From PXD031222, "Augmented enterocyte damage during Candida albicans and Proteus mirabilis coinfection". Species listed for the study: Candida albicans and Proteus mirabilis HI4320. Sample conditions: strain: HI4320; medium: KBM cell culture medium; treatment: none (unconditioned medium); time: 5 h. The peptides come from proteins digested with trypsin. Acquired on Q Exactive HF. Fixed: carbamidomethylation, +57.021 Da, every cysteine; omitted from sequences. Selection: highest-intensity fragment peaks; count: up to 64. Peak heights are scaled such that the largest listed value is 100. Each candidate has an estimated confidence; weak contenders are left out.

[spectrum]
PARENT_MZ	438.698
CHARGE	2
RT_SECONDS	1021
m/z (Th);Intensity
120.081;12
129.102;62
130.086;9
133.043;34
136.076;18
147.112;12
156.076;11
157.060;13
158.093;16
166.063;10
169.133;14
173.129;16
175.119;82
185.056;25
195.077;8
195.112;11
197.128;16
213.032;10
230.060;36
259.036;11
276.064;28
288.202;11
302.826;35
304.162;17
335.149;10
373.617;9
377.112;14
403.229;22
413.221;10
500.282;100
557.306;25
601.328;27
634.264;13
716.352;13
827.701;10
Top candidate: CDTPVER
Posterior probability: 0.99
Intensity explained: 50% | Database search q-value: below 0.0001 | Protein's organism: Proteus mirabilis | Residues the ladder does not order: none
Identified fragments: a1 at 133.043 | y1-NH3 at 158.093 | int. PV-CO at 169.133 | y1 at 175.119 | int. PV at 197.128 | b2 at 276.064 | y2 at 304.162 | b3 at 377.112 | y3 at 403.229 | y4 at 500.282 | y5 at 601.328 | y6 at 716.352